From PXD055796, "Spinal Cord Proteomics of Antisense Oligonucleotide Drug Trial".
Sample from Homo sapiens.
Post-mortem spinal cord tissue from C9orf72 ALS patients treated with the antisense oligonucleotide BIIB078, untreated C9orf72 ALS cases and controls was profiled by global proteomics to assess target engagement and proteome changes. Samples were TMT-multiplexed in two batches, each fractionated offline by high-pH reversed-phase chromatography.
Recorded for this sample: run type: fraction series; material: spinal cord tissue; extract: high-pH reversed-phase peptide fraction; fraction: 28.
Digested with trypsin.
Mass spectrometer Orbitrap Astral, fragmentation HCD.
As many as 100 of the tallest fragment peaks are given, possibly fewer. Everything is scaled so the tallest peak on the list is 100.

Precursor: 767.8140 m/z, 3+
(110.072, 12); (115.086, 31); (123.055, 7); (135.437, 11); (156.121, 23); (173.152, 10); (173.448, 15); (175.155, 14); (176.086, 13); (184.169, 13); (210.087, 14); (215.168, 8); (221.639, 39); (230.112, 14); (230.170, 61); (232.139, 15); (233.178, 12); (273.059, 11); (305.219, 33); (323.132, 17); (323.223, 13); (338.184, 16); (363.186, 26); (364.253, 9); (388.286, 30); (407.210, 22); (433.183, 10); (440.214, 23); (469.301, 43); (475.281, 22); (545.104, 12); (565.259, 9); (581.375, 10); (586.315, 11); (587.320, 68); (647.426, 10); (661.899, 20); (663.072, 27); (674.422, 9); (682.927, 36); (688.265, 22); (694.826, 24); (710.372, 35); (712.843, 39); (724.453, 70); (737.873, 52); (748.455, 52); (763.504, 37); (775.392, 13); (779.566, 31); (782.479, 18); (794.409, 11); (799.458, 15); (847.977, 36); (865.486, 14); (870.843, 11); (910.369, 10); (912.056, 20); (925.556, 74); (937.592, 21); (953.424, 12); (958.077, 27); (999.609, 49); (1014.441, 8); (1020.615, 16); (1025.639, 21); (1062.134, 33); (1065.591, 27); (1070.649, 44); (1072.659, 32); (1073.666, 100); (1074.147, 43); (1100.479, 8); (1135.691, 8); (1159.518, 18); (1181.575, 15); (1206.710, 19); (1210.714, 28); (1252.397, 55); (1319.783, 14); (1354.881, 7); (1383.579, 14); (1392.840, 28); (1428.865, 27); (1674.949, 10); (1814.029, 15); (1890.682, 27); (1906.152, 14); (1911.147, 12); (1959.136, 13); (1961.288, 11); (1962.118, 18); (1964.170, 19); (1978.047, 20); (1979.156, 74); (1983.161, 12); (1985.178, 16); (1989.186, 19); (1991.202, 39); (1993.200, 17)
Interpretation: (+304.21)-AK(+304.21)EPSK(+304.21)PAEK(+304.21) (confidence 0.60) / something unlisted (confidence 0.40)
Observed mass: 2300.420 Da
Fragment annotation:
| m/z | ion |
|---|---|
| 469.301 | b3^2+ |
| 674.422 | y7-NH3^2+ |
| 682.927 | y7^2+ |
| 748.455 | y4 |
| 937.592 | b3 |